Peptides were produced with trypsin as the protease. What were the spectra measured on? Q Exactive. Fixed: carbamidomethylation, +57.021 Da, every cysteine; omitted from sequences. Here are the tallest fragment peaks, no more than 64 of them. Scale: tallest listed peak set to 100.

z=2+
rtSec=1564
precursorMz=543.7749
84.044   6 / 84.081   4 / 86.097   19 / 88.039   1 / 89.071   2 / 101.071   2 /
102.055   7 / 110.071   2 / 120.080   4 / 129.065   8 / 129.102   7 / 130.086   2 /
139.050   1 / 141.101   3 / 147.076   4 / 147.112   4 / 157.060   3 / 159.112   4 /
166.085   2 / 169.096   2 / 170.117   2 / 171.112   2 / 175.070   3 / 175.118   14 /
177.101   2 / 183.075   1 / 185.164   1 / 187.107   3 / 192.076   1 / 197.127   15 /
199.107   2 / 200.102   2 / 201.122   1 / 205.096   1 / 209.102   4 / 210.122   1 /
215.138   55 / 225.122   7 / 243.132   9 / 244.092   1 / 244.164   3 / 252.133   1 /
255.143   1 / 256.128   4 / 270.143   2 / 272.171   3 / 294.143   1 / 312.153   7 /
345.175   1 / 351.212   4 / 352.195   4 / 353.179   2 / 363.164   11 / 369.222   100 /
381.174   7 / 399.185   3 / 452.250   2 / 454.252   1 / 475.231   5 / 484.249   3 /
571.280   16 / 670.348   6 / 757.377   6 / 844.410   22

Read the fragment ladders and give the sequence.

The uncharged mass of the precursor at m/z 543.7749 (2+) is 1085.535 Da.

Take water plus a proton (19.018) as the start and read the y series from the C-terminus:
y1 175.118: +156.100 = R
y2 272.171: +97.053 = P
y3 369.222: +97.051 = P
y4 484.249: +115.027 = D
y5 571.280: +87.031 = S
y6 670.348: +99.068 = V
y7 757.377: +87.029 = S
y8 844.410: +87.033 = S
From the end of the y ladder to the whole peptide (MH+): 242.13 = maybe E + L/I, or K + N; order not shown

The steps fix [242.13 Da]SSVSDPPR, where a mass stands for residues that they leave open.

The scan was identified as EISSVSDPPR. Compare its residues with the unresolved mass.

The gap of 242.13 is EI, calculated 242.127.
Peptide mass: 1085.535 Da (calculated).

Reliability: 0.99
Fragment annotation:
* 175.12 = y1
* 272.17 = y2
* 369.22 = y3
* 484.25 = y4
* 571.28 = y5
* 670.35 = y6
* 757.38 = y7
* 844.41 = y8
* 243.13 = b2
* 255.14 = y2-NH3
* 351.21 = y3-H2O
* 352.20 = y3-NH3
* 225.12 = b2-H2O
* 312.15 = b3-H2O
* 399.19 = b4-H2O
* 102.06 = a1
* 215.14 = a2
* 147.08 = int SS-CO
* 157.06 = int SS-H2O
* 159.11 = int SV-CO
* 169.10 = int SV-H2O
* 175.07 = int SS
* 187.11 = int SV
* 201.12 = int IS
* 84.04 = imm(E-H2O)
* 86.10 = imm(L/I)
* 88.04 = imm(D)